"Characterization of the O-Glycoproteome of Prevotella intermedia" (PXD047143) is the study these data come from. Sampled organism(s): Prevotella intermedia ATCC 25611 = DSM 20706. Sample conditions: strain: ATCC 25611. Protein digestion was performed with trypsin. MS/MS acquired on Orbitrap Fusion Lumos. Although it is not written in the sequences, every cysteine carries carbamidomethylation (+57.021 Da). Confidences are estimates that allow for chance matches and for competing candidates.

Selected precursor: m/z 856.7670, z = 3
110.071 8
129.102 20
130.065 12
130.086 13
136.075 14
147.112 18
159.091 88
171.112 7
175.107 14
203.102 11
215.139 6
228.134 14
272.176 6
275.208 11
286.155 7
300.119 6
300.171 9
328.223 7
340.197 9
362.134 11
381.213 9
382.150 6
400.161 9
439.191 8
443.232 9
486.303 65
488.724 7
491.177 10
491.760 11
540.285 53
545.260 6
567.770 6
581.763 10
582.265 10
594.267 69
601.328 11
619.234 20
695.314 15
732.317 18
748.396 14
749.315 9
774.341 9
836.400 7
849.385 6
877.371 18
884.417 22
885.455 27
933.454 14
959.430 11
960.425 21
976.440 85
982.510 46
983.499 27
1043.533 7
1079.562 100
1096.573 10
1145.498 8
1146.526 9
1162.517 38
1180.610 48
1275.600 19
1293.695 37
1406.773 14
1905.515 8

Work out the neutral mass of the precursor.
In daltons, 2567.279, from (m/z − 1.00728) × 3.

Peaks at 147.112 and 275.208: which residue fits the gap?
The gap is 128.096, which matches lysine (K), residue mass 128.095.

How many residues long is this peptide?
22 residues long.

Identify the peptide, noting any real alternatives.
TTDGKDMQVWIITPPHFDPNKK, 99%

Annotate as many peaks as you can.
imm H 110.07, y1-H2O 129.10, y1-NH3 130.09, y1 147.11, imm W 159.09, a2 175.11, b2 203.10, internal-IT 215.14, internal-QV 228.13, internal-WI-CO 272.18, y2 275.21, internal-VW 286.16, b3-H2O 300.12, internal-WI 300.17, internal-IIT 328.22, internal-PNK 340.20, internal-HFD 400.16, b8 2+ 439.19, y7 2+ 443.23, y4 486.30, b9 2+ 488.72, y8 2+ 491.76, y9 2+ 540.29, b10 2+ 581.76, b10 2+ isotope 582.27, internal-PPHFD 594.27, y5 601.33, y6 748.40, b7 749.32, b8 877.37, y7 885.46, b9 976.44, y8 982.51, y9 1079.56, b10-NH3 1145.50, b10 1162.52, y10 1180.61, b11 1275.60, y11 1293.70, y12 1406.77

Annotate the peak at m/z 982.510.
That's y8 at m/z 982.510, in other words the last 8 residues (PHFDPNKK), charge 1+.